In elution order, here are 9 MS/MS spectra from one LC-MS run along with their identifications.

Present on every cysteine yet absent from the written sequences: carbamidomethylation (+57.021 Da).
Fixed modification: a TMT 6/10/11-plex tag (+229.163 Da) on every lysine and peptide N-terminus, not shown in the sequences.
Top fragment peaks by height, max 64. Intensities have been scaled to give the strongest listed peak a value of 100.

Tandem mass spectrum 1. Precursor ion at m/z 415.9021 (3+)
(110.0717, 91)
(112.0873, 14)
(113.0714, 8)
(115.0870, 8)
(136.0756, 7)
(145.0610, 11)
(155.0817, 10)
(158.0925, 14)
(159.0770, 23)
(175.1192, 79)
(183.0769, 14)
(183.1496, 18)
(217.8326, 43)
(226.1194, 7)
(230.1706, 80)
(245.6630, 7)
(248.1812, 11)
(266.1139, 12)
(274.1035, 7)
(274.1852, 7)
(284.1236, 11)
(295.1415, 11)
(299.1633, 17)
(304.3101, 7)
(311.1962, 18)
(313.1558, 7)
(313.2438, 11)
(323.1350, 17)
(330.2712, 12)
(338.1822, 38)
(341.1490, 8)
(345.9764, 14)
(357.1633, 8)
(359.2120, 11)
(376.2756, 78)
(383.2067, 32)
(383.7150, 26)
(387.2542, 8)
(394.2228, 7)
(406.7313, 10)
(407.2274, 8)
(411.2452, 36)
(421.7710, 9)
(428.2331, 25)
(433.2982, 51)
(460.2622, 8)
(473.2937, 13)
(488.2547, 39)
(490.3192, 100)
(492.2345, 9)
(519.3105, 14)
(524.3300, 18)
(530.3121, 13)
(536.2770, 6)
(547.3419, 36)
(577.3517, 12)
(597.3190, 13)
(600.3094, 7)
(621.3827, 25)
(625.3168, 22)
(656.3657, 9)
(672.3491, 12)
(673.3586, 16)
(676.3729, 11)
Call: EEHPLHVR (99%)
Monoisotopic mass: 1244.6829 Da; Bonds covered: 7 of 7; Residues the ladder does not order: none
Assignments: 110.0717 is immonium H, 112.0873 is immonium R-NH3, 158.0925 is y1-NH3, 175.1192 is y1, 230.1706 is intact tag, 274.1852 is y2, 311.1962 is y5++, 313.1558 is b3++, 359.2120 is b1, 394.2228 is y3-NH3, 411.2452 is y3, 460.2622 is a2, 488.2547 is b2, 524.3300 is y4, 597.3190 is a3, 621.3827 is y5, 625.3168 is b3

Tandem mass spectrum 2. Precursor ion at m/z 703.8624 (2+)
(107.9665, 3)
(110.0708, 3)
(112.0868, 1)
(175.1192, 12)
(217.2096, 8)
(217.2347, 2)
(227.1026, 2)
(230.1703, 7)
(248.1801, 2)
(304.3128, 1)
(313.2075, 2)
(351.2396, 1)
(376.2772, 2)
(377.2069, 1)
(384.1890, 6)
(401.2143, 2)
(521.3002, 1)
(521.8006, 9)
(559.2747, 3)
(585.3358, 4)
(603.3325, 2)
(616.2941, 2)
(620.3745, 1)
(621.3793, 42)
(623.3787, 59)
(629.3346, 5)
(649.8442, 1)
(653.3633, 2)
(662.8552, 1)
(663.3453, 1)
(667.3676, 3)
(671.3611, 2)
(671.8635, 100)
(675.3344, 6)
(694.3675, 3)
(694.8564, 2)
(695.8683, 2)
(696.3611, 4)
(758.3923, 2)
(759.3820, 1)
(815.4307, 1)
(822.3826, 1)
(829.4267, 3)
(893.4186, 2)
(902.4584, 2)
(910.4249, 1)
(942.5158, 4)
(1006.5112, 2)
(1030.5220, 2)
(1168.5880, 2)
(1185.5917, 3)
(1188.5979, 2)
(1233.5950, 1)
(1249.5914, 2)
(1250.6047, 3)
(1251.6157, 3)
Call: M[Oxidation]QSTEALPER (90%)
Monoisotopic mass: 1405.7074 Da; Bonds covered: 7 of 9; Protein's organism: Rattus norvegicus; Residues the ladder does not order: T4-E5, P8-E9
Assignments: 112.0868 is immonium R-NH3, 175.1192 is y1, 230.1703 is intact tag, 377.2069 is b1, 384.1890 is y3-NH3, 401.2143 is y3, 585.3358 is y5, 671.8635 is precursor-CH4SO++, 675.3344 is b4-H2O, 694.8564 is precursor-H2O++, 696.3611 is y6-H2O, 758.3923 is b5-CH4SO, 815.4307 is y7, 822.3826 is b5, 829.4267 is b6-CH4SO, 893.4186 is b6, 902.4584 is y8, 942.5158 is b7-CH4SO, 1006.5112 is b7, 1030.5220 is y9

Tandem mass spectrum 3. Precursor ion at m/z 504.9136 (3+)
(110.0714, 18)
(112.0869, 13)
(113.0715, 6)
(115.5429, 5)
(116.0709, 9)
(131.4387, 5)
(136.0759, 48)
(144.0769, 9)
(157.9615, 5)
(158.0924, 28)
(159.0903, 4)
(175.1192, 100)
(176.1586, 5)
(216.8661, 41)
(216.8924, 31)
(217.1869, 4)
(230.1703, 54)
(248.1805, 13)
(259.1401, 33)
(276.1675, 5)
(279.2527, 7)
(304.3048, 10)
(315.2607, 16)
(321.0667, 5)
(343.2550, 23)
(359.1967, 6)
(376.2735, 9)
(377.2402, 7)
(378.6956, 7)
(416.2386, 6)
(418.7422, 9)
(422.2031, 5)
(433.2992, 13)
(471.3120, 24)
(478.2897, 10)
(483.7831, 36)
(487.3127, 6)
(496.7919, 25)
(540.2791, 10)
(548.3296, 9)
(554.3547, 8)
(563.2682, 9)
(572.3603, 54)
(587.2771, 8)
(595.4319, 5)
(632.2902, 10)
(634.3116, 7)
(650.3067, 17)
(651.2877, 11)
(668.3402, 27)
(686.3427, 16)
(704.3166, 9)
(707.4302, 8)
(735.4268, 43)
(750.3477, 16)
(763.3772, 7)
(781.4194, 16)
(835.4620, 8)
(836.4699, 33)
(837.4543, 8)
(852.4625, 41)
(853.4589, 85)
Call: EGM[Oxidation]SIVEAM[Oxidation]ER (98%)
Monoisotopic mass: 1511.7163 Da; Bonds covered: 6 of 10; Residues the ladder does not order: E1-G2, E7-E10
Assignments: 112.0869 is immonium R-NH3, 158.0924 is y1-NH3, 175.1192 is y1, 230.1703 is intact tag, 416.2386 is b2, 563.2682 is b3, 587.2771 is y5-CH4SO, 632.2902 is b4-H2O, 650.3067 is b4, 651.2877 is y5, 750.3477 is y6, 763.3772 is b5

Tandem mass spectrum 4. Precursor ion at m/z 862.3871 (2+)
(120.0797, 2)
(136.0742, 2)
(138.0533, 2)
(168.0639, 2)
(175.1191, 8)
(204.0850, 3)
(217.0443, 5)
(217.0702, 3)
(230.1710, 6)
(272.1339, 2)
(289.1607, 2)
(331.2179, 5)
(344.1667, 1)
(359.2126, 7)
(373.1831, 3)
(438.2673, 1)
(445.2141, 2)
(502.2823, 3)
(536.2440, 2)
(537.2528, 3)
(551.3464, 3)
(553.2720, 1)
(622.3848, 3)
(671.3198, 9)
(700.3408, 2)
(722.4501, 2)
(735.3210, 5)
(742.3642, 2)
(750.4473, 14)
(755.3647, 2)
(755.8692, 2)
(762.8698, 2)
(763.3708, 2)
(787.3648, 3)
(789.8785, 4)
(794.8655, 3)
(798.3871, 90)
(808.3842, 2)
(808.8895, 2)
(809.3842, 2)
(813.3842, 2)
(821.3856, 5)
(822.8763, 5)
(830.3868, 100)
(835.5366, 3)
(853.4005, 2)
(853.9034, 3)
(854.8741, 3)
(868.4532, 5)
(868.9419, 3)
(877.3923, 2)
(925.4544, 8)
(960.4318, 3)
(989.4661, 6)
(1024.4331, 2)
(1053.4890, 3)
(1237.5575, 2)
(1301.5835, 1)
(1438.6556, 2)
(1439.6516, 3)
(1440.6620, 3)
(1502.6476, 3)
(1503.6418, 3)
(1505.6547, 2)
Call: EM[Oxidation]NDAAM[Oxidation]FYTNR (90%)
Monoisotopic mass: 1722.7544 Da; Bonds covered: 7 of 11; Protein's organism: Rattus norvegicus; Residues the ladder does not order: M2-D4, Y9-T10
Assignments: 120.0797 is immonium F, 136.0742 is immonium Y, 175.1191 is y1, 230.1710 is intact tag, 272.1339 is y2-NH3, 289.1607 is y2, 331.2179 is a1, 359.2126 is b1, 373.1831 is y3-NH3, 536.2440 is y4-NH3, 553.2720 is y4, 671.3198 is b4-CH4SO, 700.3408 is y5, 735.3210 is b4, 830.3868 is precursor-CH4SO++, 877.3923 is b6, 925.4544 is y8-CH4SO, 960.4318 is b7-CH4SO, 1024.4331 is b7

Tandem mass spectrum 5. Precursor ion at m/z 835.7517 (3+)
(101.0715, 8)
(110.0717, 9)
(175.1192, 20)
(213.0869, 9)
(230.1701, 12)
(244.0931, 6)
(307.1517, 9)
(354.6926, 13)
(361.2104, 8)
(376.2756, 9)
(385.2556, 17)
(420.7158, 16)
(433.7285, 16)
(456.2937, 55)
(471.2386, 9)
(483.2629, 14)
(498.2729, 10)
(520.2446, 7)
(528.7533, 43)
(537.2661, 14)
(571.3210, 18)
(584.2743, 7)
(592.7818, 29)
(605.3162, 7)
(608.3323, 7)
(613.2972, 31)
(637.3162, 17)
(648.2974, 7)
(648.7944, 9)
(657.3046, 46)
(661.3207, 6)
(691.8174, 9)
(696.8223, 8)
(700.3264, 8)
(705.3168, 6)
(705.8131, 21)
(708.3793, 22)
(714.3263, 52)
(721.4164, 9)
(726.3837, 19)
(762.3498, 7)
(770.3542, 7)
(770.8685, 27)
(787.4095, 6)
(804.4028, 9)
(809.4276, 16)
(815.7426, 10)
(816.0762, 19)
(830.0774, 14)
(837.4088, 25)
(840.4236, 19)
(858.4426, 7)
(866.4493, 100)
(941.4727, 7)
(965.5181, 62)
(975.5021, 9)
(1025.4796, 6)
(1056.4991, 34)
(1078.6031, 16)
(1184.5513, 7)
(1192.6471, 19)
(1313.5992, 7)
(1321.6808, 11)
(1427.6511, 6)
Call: MHDLNTDQENLVGTHDAPIR (99%)
Monoisotopic mass: 2504.2281 Da; Bonds covered: 18 of 19; Protein's organism: Rattus norvegicus; Residues the ladder does not order: P18-I19
Assignments: 101.0715 is immonium Q, 110.0717 is immonium H, 175.1192 is y1, 230.1701 is intact tag, 244.0931 is int. DQ, 307.1517 is b3++, 354.6926 is y6++, 361.2104 is b1, 385.2556 is y3, 420.7158 is b5++, 433.7285 is y8++, 456.2937 is y4, 471.2386 is b6++, 483.2629 is y9++, 498.2729 is b2, 520.2446 is b7-NH3++, 528.7533 is b7++, 571.3210 is y5, 584.2743 is b8-NH3++, 592.7818 is b8++, 613.2972 is b3, 648.2974 is b9-H2O++, 648.7944 is b9-NH3++, 657.3046 is b9++, 705.3168 is b10-H2O++, 705.8131 is b10-NH3++, 708.3793 is y6, 714.3263 is b10++, 726.3837 is b4, 762.3498 is b11-NH3++, 770.8685 is b11++, 809.4276 is y7, 830.0774 is precursor-NH3+++, 840.4236 is b5, 866.4493 is y8, 941.4727 is b6, 965.5181 is y9, 1025.4796 is b16++, 1056.4991 is b7, 1078.6031 is y10, 1184.5513 is b8, 1192.6471 is y11, 1313.5992 is b9, 1321.6808 is y12, 1427.6511 is b10

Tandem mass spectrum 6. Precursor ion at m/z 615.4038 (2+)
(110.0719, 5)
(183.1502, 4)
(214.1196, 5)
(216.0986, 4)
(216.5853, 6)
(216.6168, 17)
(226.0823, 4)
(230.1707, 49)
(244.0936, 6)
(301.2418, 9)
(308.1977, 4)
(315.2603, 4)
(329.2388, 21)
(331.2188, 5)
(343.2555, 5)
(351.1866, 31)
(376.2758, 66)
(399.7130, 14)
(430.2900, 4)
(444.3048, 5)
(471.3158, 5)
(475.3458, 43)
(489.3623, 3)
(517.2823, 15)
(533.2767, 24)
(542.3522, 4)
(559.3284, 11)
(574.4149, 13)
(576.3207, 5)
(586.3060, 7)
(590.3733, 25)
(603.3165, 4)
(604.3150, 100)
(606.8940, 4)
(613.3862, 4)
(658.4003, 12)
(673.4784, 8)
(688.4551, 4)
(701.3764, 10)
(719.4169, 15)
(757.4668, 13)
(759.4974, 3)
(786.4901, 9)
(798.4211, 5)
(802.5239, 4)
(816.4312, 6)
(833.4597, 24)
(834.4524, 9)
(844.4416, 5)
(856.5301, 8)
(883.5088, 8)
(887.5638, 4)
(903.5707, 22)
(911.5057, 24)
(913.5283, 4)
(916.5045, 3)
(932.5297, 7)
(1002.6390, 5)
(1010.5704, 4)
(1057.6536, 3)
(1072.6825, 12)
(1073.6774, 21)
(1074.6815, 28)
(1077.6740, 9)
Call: LQAALQK (90%)
Monoisotopic mass: 1228.7909 Da; Bonds covered: 5 of 6; Residues the ladder does not order: L5-Q6
Assignments: 230.1707 is intact tag, 315.2603 is a1, 343.2555 is b1, 376.2758 is y1, 471.3158 is b2, 542.3522 is b3, 606.8940 is precursor-NH3++, 613.3862 is b4, 688.4551 is y4, 759.4974 is y5, 887.5638 is y6

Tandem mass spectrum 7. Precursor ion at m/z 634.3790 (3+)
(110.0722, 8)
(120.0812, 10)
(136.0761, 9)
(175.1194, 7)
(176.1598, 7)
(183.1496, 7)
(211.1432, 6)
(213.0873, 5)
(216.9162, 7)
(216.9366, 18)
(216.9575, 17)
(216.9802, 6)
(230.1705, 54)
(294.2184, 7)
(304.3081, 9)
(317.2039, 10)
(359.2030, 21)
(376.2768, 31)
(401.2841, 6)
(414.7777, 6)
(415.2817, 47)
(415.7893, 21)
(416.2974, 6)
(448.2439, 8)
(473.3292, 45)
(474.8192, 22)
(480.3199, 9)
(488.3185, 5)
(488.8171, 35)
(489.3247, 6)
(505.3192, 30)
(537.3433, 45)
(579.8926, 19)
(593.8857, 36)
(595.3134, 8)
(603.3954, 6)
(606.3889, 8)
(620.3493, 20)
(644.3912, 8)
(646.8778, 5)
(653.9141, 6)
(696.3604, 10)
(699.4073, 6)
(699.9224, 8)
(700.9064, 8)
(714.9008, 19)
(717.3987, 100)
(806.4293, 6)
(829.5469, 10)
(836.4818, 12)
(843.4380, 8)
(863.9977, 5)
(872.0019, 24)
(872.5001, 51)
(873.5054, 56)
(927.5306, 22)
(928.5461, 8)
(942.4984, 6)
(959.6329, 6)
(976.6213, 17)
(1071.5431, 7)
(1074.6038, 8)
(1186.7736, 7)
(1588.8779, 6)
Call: SMFTFVEKPK (99%)
Monoisotopic mass: 1900.1101 Da; Bonds covered: 9 of 9; Protein's organism: Rattus norvegicus; Residues the ladder does not order: none
Assignments: 120.0812 is immonium F, 230.1705 is intact tag, 317.2039 is b1, 376.2768 is y1, 448.2439 is b2, 473.3292 is y2, 480.3199 is y4++, 595.3134 is b3, 603.3954 is y6++, 653.9141 is y7++, 696.3604 is b4, 714.9008 is b8++, 843.4380 is b5, 942.4984 is b6, 959.6329 is y4, 1071.5431 is b7
Likely interfering peptide: KIEFPLPDEK, 3+, precursor 635.06. Ions: 505.3192 is y2, 620.3493 is y3, 717.3987 is y4, 976.6213 is b4, 1074.6038 is y7

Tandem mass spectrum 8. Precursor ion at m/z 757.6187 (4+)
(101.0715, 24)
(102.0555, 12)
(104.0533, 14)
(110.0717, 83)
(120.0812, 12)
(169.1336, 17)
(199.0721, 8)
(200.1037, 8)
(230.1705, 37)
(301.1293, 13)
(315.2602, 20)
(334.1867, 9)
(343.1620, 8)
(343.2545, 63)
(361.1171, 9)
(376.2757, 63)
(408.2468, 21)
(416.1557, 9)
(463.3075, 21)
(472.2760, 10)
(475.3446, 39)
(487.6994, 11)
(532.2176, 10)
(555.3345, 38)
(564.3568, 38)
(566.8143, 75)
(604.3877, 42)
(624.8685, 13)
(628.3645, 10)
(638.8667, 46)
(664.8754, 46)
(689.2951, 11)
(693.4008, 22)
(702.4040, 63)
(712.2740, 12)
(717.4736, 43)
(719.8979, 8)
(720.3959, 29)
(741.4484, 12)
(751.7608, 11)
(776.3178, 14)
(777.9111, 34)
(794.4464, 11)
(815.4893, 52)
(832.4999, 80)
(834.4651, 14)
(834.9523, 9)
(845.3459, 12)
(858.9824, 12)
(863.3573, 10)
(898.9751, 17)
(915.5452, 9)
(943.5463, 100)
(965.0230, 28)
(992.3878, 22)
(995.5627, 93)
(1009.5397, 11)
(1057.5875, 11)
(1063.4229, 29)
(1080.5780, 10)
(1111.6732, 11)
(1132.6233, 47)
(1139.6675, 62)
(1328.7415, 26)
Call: NDDDSSEAMNDILAQVATNTETSK (99%)
Monoisotopic mass: 3026.4392 Da; Bonds covered: 12 of 23; Protein's organism: Rattus norvegicus; Residues the ladder does not order: N1-D4, M9-V16, T18-N19
Assignments: 101.0715 is immonium Q, 102.0555 is immonium E, 104.0533 is immonium M, 230.1705 is intact tag, 376.2757 is y1, 463.3075 is y2, 564.3568 is y3, 689.2951 is b4, 693.4008 is y4, 776.3178 is b5, 794.4464 is y5, 845.3459 is b6-H2O, 863.3573 is b6, 992.3878 is b7, 1009.5397 is y7, 1063.4229 is b8, 1080.5780 is y8
Likely interfering peptide: LPDFIQPVHYDLEVK, 3+, precursor 757.77. Ions: 475.3446 is y2, 555.3345 is b3, 604.3877 is y3, 702.4040 is b4, 717.4736 is y4, 815.4893 is b5, 832.4999 is y5, 943.5463 is b6, 995.5627 is y6, 1132.6233 is y7, 1139.6675 is b8, 1328.7415 is y9

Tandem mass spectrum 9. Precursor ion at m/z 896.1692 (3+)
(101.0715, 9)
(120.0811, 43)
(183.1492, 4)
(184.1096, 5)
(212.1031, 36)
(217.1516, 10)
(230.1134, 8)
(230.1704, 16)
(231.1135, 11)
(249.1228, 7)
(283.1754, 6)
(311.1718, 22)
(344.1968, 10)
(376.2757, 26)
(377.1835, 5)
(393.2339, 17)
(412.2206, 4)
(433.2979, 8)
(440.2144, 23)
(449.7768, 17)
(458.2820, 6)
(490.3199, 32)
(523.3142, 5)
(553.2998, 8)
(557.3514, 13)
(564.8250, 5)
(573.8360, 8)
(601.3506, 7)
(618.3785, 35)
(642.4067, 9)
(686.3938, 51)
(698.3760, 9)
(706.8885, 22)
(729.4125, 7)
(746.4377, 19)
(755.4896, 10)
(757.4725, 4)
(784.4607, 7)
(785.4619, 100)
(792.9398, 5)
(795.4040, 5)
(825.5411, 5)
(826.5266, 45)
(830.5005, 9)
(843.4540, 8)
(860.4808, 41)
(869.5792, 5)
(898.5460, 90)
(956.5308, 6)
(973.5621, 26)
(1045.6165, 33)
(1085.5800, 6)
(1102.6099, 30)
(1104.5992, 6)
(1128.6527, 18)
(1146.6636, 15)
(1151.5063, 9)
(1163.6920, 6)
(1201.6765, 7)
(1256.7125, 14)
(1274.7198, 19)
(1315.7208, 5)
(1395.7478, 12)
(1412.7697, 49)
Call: DIVEVLFTQPNVELNQQNK (99%)
Monoisotopic mass: 2685.4743 Da; Bonds covered: 17 of 18; Protein's organism: Rattus norvegicus; Residues the ladder does not order: D1-I2
Assignments: 101.0715 is immonium Q, 120.0811 is immonium F, 184.1096 is int. PN-CO, 212.1031 is int. PN, 230.1134 is int. TQ, 230.1704 is intact tag, 231.1135 is int. FT-H2O, 249.1228 is int. FT, 311.1718 is int. PNV, 376.2757 is y1, 377.1835 is int. FTQ, 440.2144 is int. PNVE, 458.2820 is b2, 490.3199 is y2, 553.2998 is int. PNVEL, 557.3514 is b3, 618.3785 is y3, 686.3938 is b4, 698.3760 is y10-NH3++, 706.8885 is y10++, 729.4125 is y4-NH3, 746.4377 is y4, 757.4725 is a5, 785.4619 is b5, 843.4540 is y5-NH3, 860.4808 is y5, 898.5460 is b6, 956.5308 is y6-NH3, 973.5621 is y6, 1045.6165 is b7, 1085.5800 is y7-NH3, 1102.6099 is y7, 1128.6527 is b8-H2O, 1146.6636 is b8, 1201.6765 is y8, 1256.7125 is b9-H2O, 1274.7198 is b9, 1315.7208 is y9, 1395.7478 is y10-NH3, 1412.7697 is y10

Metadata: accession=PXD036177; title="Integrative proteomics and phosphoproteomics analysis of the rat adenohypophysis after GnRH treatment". The sample analysed here came from Rattus norvegicus. The sample: material: adenohypophysis; multiplexed conditions: negative control and GnRH (gonadorelin) treated. Enzyme used for proteolysis: trypsin. The measurements used Q Exactive HF as the mass spectrometer and HCD for fragmentation.